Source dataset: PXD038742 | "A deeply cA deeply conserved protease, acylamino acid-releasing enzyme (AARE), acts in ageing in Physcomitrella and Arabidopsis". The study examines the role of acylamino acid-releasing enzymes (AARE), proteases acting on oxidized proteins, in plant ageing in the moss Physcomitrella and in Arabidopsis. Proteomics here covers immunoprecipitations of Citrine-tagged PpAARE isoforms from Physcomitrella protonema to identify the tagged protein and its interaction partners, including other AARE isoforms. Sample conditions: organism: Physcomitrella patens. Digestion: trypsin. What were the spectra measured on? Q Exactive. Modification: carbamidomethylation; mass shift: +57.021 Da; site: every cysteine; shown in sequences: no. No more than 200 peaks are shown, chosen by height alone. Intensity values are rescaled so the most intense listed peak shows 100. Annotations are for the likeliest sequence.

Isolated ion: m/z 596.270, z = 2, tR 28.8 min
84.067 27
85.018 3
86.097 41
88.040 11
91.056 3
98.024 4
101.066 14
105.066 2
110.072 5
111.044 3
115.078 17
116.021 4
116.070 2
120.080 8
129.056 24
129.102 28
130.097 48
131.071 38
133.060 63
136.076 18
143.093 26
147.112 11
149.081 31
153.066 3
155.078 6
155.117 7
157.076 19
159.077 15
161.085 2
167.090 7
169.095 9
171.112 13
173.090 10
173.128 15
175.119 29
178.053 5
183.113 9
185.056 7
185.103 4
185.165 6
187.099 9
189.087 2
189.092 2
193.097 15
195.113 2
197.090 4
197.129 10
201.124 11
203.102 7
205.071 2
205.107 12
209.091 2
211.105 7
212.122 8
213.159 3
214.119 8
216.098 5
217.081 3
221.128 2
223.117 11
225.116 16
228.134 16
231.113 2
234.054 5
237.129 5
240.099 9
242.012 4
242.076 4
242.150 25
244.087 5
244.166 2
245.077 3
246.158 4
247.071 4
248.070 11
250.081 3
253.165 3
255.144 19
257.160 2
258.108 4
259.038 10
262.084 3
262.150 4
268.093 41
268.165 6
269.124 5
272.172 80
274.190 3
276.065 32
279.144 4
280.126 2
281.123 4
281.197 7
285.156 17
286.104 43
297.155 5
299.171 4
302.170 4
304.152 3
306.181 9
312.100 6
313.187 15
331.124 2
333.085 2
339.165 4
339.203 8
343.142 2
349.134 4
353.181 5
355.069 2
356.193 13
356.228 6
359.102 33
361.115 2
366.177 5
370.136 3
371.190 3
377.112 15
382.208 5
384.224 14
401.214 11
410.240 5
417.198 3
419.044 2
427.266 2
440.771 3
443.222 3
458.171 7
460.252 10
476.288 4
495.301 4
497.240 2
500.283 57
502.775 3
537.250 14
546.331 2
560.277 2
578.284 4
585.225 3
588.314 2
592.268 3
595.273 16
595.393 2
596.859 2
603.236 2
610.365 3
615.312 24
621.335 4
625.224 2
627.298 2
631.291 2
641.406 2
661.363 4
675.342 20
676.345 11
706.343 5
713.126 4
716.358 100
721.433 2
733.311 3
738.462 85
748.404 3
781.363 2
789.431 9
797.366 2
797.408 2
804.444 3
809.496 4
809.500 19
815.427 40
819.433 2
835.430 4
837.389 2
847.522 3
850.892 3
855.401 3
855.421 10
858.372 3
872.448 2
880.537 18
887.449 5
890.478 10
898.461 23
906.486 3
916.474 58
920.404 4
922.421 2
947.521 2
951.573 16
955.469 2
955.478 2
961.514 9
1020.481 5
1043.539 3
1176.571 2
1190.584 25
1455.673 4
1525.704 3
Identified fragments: y1 +R at 175.119, y2 +P at 272.172, y3 +E at 401.214, y4 +V at 500.283, y5 +D at 615.312, y6 +T at 716.358, y7 +V at 815.427, y8 +T at 916.474, b2 +DC at 276.065, b3 +T at 377.112, y2-17 at 255.144, y7-18 at 797.408, y8-18 at 898.461, b3-18 at 359.102, b4-18 at 458.171, a1 at 88.040, a2 at 248.070, int(TVT) at 302.170, int(TVTD) at 417.198
Top candidate: DCTVTDVEPR
Chance of being right: 0.99
Close rivals: none close
Chemical formula: C47H78N14O20S
Intensity explained: 27%
Protein: CCHC-type domain-containing protein (LOC112283642, A0A2K1KHL1)
Position in protein: 1032-1041
Neutral mass: 1190.525 Da